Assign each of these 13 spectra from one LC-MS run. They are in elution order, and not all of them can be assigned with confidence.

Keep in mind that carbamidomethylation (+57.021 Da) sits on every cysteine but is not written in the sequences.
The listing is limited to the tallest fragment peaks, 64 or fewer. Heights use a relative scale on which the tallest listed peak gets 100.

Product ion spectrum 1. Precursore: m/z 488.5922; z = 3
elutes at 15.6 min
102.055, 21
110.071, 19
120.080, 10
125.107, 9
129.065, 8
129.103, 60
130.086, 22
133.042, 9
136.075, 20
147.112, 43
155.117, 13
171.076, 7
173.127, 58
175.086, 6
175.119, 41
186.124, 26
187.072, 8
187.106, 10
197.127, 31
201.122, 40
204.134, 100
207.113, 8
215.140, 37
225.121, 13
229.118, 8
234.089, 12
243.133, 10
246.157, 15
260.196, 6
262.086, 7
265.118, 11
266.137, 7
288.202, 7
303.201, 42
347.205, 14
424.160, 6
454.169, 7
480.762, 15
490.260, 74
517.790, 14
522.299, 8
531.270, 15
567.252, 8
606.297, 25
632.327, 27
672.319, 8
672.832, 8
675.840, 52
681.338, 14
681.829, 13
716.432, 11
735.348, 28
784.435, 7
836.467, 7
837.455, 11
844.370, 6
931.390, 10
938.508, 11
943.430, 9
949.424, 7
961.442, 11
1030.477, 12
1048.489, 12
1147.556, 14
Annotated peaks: 147.112: y1, 204.134: y2, 303.201: y3, 784.435: y8, 517.790: y10^2+, 632.327: y13^2+, 675.840: y14^2+, 201.122: b2, 567.252: b6, 961.442: b10, 129.103: y1-18, 130.086: y1-17, 186.124: y2-18, 187.106: y2-17, 943.430: b10-18, 173.127: a2, 110.071: imm. H
Matches:
1. LSGGDHIH[Oxidation]AGTVVGK | fair, 70%
Neutral mass: 1462.755 Da

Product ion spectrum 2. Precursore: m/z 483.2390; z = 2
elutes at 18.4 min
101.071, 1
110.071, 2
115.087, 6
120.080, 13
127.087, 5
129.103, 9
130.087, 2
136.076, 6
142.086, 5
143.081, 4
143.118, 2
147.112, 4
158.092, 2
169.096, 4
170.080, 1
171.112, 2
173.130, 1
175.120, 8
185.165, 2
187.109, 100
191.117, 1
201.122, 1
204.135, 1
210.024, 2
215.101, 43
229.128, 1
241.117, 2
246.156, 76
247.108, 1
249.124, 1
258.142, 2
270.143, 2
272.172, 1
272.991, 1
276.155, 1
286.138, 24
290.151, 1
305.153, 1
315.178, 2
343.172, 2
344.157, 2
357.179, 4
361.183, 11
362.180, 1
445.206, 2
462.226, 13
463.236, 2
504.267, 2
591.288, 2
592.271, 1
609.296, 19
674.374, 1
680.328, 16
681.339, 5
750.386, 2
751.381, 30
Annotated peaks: 175.120: y1, 246.156: y2, 361.183: y3, 462.226: y4, 609.296: y5, 305.153: y5^2+, 680.328: y6, 751.381: y7, 215.101: b2, 286.138: b3, 357.179: b4, 158.092: y1-17, 229.128: y2-17, 343.172: y3-18, 344.157: y3-17, 445.206: y4-17, 591.288: y5-18, 592.271: y5-17, 187.109: a2, 258.142: a3, 115.087: int(AA-28), 143.081: int(AA), 143.118: int(VA-28), 171.112: int(VA), 249.124: int(FT), 290.151: int(AAF), 120.080: imm. F
Matches:
1. DVAAFTN[Deamidated]AR | firm, 99%
Formula: C41H64N12O15
Explained intensity: 85%
Backbone bonds with an ion: 7 of 8
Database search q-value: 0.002
Neutral mass: 964.463 Da

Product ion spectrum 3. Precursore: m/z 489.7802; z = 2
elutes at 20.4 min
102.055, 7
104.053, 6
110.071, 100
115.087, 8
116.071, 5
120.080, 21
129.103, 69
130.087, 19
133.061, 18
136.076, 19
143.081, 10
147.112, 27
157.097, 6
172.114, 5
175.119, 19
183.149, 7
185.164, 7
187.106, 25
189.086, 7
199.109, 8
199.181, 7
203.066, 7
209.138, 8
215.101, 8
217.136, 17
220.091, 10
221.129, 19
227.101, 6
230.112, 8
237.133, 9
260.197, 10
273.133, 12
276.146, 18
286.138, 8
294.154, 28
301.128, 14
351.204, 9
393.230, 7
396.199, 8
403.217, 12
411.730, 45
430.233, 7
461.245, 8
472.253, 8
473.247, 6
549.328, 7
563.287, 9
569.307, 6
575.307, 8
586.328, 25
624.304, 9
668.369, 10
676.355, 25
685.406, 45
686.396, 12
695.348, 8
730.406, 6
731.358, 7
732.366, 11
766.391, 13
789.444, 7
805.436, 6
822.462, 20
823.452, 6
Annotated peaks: 133.061: y1, 220.091: y2, 430.233: y4, 586.328: y5, 685.406: y6, 822.462: y7, 411.730: y7^2+, 157.097: b2, 294.154: b3, 393.230: b4, 549.328: b5, 203.066: y2-17, 569.307: y5-17, 668.369: y6-17, 805.436: y7-17, 403.217: y7-17^2+, 276.146: b3-18, 129.103: a2, 110.071: imm. H
Matches:
1. GVHVRPLSN | firm, 99%
Formula: C42H71N15O12
Explained intensity: 48%
Backbone bonds with an ion: 6 of 8
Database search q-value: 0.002
Neutral mass: 977.546 Da

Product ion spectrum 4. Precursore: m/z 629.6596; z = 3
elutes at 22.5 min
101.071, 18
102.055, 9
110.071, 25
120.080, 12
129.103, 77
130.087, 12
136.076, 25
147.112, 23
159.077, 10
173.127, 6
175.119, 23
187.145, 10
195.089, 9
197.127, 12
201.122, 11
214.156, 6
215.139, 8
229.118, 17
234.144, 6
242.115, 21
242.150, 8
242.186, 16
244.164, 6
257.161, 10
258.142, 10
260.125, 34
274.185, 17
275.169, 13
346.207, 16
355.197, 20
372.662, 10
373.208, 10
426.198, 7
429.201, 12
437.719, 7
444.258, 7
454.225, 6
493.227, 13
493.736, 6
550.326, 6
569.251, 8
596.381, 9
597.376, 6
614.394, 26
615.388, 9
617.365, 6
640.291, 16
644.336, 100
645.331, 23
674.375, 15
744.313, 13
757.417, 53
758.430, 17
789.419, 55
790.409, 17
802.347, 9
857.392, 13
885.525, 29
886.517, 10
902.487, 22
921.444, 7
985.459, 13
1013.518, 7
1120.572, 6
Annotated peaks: 147.112: y1, 275.169: y2, 346.207: y3, 617.365: y6, 674.375: y7, 789.419: y8, 902.487: y9, 744.313: b6, 372.662: b6^2+, 857.392: b7, 429.201: b7^2+, 985.459: b8, 493.227: b8^2+, 129.103: y1-18, 130.087: y1-17, 257.161: y2-18, 258.142: y2-17, 1013.518: y10-17, 101.071: imm. Q, 102.055: imm. E, 110.071: imm. H
Matches:
1. KAHM[Oxidation]MEIQIN[Deamidated]GGTIAQK | good, 90%
Formula: C79H135N23O26S2
Explained intensity: 37%
Backbone bonds with an ion: 9 of 16
Neutral mass: 1885.957 Da

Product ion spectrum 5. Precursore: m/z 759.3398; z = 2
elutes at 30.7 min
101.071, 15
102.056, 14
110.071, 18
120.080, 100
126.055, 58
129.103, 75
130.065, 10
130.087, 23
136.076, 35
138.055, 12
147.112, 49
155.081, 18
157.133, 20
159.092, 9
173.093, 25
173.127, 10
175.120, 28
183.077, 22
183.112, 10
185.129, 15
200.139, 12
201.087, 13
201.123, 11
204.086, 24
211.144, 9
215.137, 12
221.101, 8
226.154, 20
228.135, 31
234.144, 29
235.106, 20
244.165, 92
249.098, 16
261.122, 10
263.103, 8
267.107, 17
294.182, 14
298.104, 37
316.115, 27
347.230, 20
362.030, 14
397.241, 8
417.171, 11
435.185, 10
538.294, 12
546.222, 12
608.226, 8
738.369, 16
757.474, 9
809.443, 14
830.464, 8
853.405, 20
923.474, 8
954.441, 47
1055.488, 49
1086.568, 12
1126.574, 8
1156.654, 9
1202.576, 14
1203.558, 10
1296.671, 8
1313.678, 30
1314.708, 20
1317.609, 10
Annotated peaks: 147.112: y1, 234.144: y2, 347.230: y3, 738.369: y6, 853.405: y7, 954.441: y8, 1055.488: y9, 1202.576: y10, 1317.609: y11, 201.087: b2, 316.115: b3, 129.103: y1-18, 130.087: y1-17, 183.077: b2-18, 298.104: b3-18, 546.222: b5-18, 102.056: a1, 173.093: a2, 435.185: int(ADFT), 120.080: imm. F
Matches:
1. EADFTTDDM[Dioxidation]ILSK | good, 85%
Formula: C63H100N14O27S
Explained intensity: 45%
Backbone bonds with an ion: 9 of 12
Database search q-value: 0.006
Neutral mass: 1516.665 Da

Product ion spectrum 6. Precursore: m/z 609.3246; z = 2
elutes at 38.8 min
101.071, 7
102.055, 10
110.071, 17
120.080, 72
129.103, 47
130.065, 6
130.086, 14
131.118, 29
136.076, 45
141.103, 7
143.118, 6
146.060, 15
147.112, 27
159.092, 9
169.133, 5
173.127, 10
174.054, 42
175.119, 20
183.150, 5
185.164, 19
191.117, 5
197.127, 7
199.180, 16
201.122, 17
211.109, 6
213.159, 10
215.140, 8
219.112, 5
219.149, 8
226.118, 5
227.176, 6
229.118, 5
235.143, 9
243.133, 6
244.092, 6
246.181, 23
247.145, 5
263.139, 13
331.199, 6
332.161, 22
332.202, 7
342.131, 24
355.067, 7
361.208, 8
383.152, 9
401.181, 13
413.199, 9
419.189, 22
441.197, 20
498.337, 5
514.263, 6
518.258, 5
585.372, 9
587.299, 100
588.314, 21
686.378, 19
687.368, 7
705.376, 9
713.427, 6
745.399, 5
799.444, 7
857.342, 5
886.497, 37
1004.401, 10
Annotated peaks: 147.112: y1, 246.181: y2, 361.208: y3, 587.299: y5, 686.378: y6, 799.444: y7, 886.497: y8, 332.161: b2, 419.189: b3, 129.103: y1-18, 130.086: y1-17, 401.181: b3-18, 514.263: b4-18, 342.131: int(PED), 441.197: int(VPED), 518.258: int(W[Dioxidation]SLV), 102.055: imm. E, 159.092: imm. W
Matches:
1. LW[Dioxidation]SLVPEDVK | good, 90%
Formula: C56H88N12O18
Explained intensity: 42%
Backbone bonds with an ion: 7 of 9
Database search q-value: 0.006
Neutral mass: 1216.635 Da

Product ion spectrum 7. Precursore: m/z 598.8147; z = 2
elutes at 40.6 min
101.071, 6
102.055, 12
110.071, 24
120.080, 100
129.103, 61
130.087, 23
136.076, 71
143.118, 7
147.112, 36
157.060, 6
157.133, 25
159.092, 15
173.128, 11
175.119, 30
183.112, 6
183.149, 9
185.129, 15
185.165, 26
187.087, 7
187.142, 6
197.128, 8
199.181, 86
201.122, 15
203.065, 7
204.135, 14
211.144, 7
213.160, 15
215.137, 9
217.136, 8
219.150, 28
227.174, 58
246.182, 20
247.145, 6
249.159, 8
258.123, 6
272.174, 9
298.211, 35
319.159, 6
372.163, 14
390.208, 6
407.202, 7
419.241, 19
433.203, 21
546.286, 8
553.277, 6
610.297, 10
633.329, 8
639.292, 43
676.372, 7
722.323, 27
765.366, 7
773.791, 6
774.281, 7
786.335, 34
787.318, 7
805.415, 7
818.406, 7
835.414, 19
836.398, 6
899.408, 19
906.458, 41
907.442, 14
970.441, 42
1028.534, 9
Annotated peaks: 175.119: y1, 419.241: y3, 639.292: y5, 786.335: y6, 899.408: y7, 970.441: y8, 227.174: b2, 298.211: b3, 722.323: y6-64, 835.414: y7-64, 199.181: a2, 120.080: imm. F
Matches:
1. LLALM[Oxidation]GM[Dioxidation]PFR | good, 90%
Formula: C53H89N13O14S2
Explained intensity: 41%
Backbone bonds with an ion: 6 of 9
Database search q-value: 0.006
Protein: Large ribosomal subunit protein uL5c (RPL5, O04603)
Species: Arabidopsis thaliana
Neutral mass: 1195.615 Da

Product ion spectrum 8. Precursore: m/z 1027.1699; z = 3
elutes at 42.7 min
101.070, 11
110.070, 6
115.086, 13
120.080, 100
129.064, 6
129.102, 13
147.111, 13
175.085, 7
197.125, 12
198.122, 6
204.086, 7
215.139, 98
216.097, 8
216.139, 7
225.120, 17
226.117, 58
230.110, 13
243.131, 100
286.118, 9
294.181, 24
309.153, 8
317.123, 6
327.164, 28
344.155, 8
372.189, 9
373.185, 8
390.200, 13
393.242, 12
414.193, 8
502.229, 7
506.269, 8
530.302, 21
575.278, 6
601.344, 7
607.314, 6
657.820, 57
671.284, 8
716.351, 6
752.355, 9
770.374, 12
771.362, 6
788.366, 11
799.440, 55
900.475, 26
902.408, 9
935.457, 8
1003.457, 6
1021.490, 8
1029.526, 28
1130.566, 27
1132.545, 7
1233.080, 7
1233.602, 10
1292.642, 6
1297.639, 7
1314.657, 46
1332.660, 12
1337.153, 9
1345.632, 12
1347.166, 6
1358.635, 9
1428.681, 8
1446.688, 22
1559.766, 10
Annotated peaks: 147.111: y1, 294.181: y2, 393.242: y3, 197.125: y3^2+, 530.302: y4, 601.344: y5, 799.440: y7, 900.475: y8, 1029.526: y9, 1130.566: y10, 1332.660: y11, 1446.688: y12, 1559.766: y13, 1233.080: y22^2+, 1345.632: y24^2+, 243.131: b2, 390.200: b3, 716.351: b6, 129.102: y1-18, 506.269: y9-18^2+, 1314.657: y11-18, 657.820: y11-18^2+, 1428.681: y12-18, 1337.153: y24-17^2+, 225.120: b2-18, 372.189: b3-18, 215.139: a2, 1021.490: precursor-17^3+, 198.122: int(PQ-28), 216.097: int(NT), 226.117: int(PQ), 230.110: int(QT), 309.153: int(PQT-18), 317.123: int(NW[Oxidation]), 327.164: int(PQT), 373.185: int(FPQ), 414.193: int(PQTS), 101.070: imm. Q, 110.070: imm. H, 120.080: imm. F, 216.139: a2 isotope
Matches:
1. EIFPQTSSSTVNTQLNW[Oxidation]TETPTAHVFK | fair, 75%
Neutral mass: 3078.488 Da

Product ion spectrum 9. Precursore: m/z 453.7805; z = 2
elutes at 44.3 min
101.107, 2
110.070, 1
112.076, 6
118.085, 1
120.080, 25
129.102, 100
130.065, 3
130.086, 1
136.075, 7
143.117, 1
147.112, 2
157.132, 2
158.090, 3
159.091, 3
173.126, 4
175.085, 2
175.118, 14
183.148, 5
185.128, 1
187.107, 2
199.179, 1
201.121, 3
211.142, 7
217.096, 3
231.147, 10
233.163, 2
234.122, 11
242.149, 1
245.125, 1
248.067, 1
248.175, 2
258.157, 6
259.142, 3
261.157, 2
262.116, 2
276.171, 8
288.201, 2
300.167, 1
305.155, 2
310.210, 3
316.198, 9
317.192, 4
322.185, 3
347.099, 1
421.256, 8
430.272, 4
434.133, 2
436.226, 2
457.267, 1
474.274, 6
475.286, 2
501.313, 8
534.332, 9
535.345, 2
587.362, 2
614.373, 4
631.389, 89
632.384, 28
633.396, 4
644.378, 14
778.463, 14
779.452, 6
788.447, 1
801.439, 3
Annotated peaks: 175.118: y1, 322.185: y2, 421.256: y3, 534.332: y4, 631.389: y5, 316.198: y5^2+, 778.463: y6, 276.171: b2, 158.090: y1-17, 305.155: y2-17, 614.373: y5-17, 258.157: b2-18, 259.142: b2-17, 101.107: a1, 248.175: a2, 183.148: int(PL-28), 211.142: int(PL), 245.125: int(FP), 310.210: int(PLV), 120.080: imm. F
Matches:
1. KFPLVFR | firm, 99%
Formula: C46H71N11O8
Explained intensity: 45%
Backbone bonds with an ion: 6 of 6
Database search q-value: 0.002
Neutral mass: 905.546 Da

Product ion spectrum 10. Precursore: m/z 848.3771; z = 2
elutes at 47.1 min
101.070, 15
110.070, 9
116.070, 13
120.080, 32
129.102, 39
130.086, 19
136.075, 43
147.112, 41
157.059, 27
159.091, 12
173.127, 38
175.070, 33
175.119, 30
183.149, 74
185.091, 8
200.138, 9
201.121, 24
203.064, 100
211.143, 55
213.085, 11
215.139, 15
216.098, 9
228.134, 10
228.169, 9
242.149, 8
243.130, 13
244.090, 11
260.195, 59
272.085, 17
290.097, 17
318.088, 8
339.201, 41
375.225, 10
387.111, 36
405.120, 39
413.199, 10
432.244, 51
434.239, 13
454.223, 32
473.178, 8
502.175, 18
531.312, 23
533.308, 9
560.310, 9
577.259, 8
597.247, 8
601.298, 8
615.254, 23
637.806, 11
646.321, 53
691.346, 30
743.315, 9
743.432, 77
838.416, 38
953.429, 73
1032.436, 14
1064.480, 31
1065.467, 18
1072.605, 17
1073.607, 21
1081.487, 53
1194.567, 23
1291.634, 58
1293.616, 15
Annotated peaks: 147.112: y1, 260.195: y2, 375.225: y3, 432.244: y4, 531.312: y5, 691.346: y6, 838.416: y7, 953.429: y8, 1081.487: y9, 1194.567: y10, 1291.634: y11, 646.321: y11^2+, 203.064: b2, 290.097: b3, 405.120: b4, 502.175: b5, 615.254: b6, 743.315: b7, 129.102: y1-18, 130.086: y1-17, 1064.480: y9-17, 637.806: y11-17^2+, 272.085: b3-18, 387.111: b4-18, 597.247: b6-18, 175.070: a2, 183.149: int(PL-28), 185.091: int(DP-28), 211.143: int(PL), 213.085: int(DP), 216.098: int(QD-28), 242.149: int(LQ), 244.090: int(QD), 318.088: int(DSD), 339.201: int(PLQ), 413.199: int(SDPL), 601.298: int(PLQDF), 101.070: imm. Q, 120.080: imm. F
Matches:
1. SDSDPLQDFCVGDLK | firm, 99%
Formula: C71H110N18O28S
Explained intensity: 71%
Backbone bonds with an ion: 13 of 14
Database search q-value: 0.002
Neutral mass: 1694.740 Da

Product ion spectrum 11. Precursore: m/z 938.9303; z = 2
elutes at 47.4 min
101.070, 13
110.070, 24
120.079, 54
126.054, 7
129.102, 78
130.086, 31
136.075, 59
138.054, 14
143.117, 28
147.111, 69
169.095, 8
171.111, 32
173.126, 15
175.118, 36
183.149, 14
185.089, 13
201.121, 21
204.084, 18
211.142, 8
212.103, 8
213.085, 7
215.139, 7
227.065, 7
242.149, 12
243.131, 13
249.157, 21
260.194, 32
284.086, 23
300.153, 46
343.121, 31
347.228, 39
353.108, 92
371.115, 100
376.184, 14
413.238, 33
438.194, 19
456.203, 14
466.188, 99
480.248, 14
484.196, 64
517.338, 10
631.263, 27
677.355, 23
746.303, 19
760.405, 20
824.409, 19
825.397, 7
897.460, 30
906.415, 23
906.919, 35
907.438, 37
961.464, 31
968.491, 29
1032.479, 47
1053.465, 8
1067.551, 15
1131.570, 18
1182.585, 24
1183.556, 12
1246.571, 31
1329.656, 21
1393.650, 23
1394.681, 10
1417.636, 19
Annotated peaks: 147.111: y1, 260.194: y2, 347.228: y3, 517.338: y5, 677.355: y6, 824.409: y7, 961.464: y8, 1032.479: y9, 1131.570: y10, 1246.571: y11, 1393.650: y12, 227.065: b2, 284.086: b3, 371.115: b4, 484.196: b5, 631.263: b6, 746.303: b7, 1053.465: b10, 129.102: y1-18, 130.086: y1-17, 897.460: y8-64, 968.491: y9-64, 1182.585: y11-64, 1329.656: y12-64, 353.108: b4-18, 466.188: b5-18, 343.121: a4, 456.203: a5, 143.117: int(VA-28), 171.111: int(VA), 173.126: int(SL-28), 201.121: int(SL), 376.184: int(LFD), 110.070: imm. H, 120.079: imm. F
Matches:
1. EN[Ammonia-loss]GSLFDVAHM[Oxidation]CGLSLK | fair, 70%
Neutral mass: 1875.846 Da

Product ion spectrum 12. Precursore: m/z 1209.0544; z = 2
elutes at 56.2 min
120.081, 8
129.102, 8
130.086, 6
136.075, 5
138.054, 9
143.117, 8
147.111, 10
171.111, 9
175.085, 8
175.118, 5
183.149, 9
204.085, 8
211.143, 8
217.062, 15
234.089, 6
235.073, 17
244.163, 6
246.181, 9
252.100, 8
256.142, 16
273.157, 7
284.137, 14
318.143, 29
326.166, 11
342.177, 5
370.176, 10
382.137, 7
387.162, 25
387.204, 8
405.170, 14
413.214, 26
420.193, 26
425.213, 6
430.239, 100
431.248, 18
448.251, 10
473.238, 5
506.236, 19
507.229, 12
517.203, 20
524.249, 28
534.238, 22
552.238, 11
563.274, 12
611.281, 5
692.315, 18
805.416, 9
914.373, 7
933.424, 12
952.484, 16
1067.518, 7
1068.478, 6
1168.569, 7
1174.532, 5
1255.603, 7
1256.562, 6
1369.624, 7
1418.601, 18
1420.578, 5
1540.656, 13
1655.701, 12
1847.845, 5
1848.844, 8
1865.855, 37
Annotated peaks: 147.111: y1, 246.181: y2, 448.251: y3, 563.274: y4, 692.315: y5, 805.416: y6, 952.484: y7, 1067.518: y8, 1168.569: y9, 1255.603: y10, 1369.624: y11, 1540.656: y13, 1655.701: y14, 1865.855: y16, 933.424: y16^2+, 171.111: b2, 318.143: b3, 405.170: b4, 552.238: b5, 129.102: y1-18, 130.086: y1-17, 430.239: y3-18, 1847.845: y16-18, 1848.844: y16-17, 387.162: b4-18, 534.238: b5-18, 143.117: a2, 524.249: a5, 326.166: int(PLD), 382.137: int(M[Oxidation]SF), 473.238: int(FPLD), 120.081: imm. F
Matches:
1. GLM[Oxidation]SFPLDGNNSTDFIEDW[Oxidation]VK | good, 90%
Formula: C107H157N25O37S
Explained intensity: 59%
Backbone bonds with an ion: 17 of 20
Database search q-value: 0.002
Neutral mass: 2416.094 Da

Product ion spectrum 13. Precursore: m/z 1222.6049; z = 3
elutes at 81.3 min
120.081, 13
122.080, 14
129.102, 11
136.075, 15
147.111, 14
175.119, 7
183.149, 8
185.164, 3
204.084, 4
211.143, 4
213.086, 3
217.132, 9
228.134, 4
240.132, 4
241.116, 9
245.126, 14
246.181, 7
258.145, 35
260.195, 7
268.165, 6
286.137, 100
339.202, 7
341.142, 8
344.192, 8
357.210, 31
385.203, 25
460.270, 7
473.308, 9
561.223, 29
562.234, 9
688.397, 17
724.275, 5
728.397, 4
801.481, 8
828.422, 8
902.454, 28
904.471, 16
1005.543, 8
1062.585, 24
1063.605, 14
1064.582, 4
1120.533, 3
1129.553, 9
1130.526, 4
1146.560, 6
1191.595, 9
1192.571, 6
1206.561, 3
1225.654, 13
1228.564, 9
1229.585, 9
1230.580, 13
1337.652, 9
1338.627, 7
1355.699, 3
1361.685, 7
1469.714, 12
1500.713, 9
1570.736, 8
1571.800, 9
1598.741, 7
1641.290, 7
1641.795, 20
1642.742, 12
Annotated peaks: 147.111: y1, 246.181: y2, 473.308: y4, 688.397: y6, 801.481: y7, 1062.585: y10, 1225.654: y11, 1469.714: y13, 1598.741: y14, 1641.290: y28^2+, 286.137: b3, 385.203: b4, 728.397: b7, 129.102: y1-18, 1337.652: y12-17, 258.145: a3, 357.210: a4, 217.132: int(PF-28), 228.134: int(NI), 245.126: int(PF), 341.142: int(PQD), 120.081: imm. F, 136.075: imm. Y, 1641.795: y28^2+ isotope
Matches:
1. N[Deamidated]GIVPFVTVFHWDTPQDLEDEYGGFLSQNIVK | good, 85%
Formula: C170H245N39O52
Explained intensity: 55%
Backbone bonds with an ion: 12 of 31
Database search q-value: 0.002
Neutral mass: 3664.793 Da

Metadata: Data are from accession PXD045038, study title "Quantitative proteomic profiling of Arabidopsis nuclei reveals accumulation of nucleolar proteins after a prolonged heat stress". Derived from Arabidopsis thaliana. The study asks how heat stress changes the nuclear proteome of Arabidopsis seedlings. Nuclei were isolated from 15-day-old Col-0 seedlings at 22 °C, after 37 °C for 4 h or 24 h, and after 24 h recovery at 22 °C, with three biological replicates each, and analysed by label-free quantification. Percoll-gradient nuclei isolation from seedlings; nuclear proteins stacked in SDS-PAGE gel, in-gel trypsin digestion; nanoAcquity nanoLC coupled to Q Exactive Plus, data-dependent acquisition, label-free XIC quantification (Proline). The sample: strain: Col-0; material: seedling nuclei; time: 15-day-old seedlings; medium: MS medium with 1% sucrose; extract: nuclear protein extract. Digestion of the proteins employed trypsin. Data acquired on Q Exactive Plus.